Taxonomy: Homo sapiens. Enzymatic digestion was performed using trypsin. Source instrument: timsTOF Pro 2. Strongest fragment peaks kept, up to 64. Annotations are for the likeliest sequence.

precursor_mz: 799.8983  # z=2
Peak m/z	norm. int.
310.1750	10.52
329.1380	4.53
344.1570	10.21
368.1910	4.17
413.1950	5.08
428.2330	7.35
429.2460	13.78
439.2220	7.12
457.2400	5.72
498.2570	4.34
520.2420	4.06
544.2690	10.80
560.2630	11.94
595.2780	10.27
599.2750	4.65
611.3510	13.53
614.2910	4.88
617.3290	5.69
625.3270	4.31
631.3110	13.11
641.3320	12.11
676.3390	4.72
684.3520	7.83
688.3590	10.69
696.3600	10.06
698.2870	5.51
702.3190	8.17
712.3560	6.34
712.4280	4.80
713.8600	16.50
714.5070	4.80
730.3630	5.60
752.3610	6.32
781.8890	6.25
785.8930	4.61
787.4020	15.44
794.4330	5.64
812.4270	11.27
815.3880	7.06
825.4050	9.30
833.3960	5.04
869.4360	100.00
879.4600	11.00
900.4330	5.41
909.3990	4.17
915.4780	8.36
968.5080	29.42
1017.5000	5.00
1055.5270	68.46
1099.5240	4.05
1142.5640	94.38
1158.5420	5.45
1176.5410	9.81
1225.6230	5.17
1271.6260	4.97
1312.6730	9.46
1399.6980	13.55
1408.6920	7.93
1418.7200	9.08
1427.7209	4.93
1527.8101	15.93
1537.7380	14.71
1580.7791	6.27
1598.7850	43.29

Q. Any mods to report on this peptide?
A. No reportable modification.

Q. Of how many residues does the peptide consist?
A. It has 18 residues.

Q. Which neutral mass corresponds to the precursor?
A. Multiplying (m/z − 1.00728) by 2 gives a neutral mass of 1597.782 Da.

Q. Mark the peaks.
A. y2 = 310.1750; b5 = 344.1570; a6 = 429.2460; b6-H2O = 439.2220; b6 = 457.2400; b7 = 544.2690; y5 = 611.3510; b8 = 631.3110; y15-H2O++ = 676.3390; b9-H2O = 712.3560; y16++ = 713.8600; b9 = 730.3630; b10 = 787.4020; y8 = 812.4270; y9 = 869.4360; y10 = 968.5080; y11 = 1055.5270; y12 = 1142.5640; b15-H2O = 1158.5420; b15 = 1176.5410; b16-H2O = 1271.6260; y14 = 1312.6730; b17-H2O = 1399.6980; y16-H2O = 1408.6920

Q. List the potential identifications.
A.
- ATGGGLSSVGGGSSTIKY (secure, 99%)

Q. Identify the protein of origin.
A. Keratin, type II cytoskeletal 6B (KRT6B, P04259), residues 534 to 551.